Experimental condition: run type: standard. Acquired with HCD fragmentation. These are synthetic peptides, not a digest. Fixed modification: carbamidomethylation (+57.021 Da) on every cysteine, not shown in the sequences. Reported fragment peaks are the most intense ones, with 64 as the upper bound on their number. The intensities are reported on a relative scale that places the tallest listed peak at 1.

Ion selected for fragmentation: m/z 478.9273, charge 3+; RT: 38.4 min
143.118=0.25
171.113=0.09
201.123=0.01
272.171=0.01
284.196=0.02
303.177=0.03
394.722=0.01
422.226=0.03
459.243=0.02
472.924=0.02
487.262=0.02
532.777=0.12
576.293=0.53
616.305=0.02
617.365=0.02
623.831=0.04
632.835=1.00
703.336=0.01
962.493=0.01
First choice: GILSFERSLEQR (high, 99%)
Elemental formula: C62H103N19O20
Calculated mass: 1433.7627 Da
Precursor error: -1.8 ppm
Matched intensity: 96%
Neutral mass: 1433.760 Da
Interpreted peaks:
y2: 303.177
y6++: 394.722
y7++: 459.243
y8++: 532.777
y9++: 576.293
y10++: 632.835
y10+++: 422.226
b2: 171.113
b3: 284.196
y10-H2O++: 623.831
a2: 143.118
p-H2O+++: 472.924
internal-LS: 201.123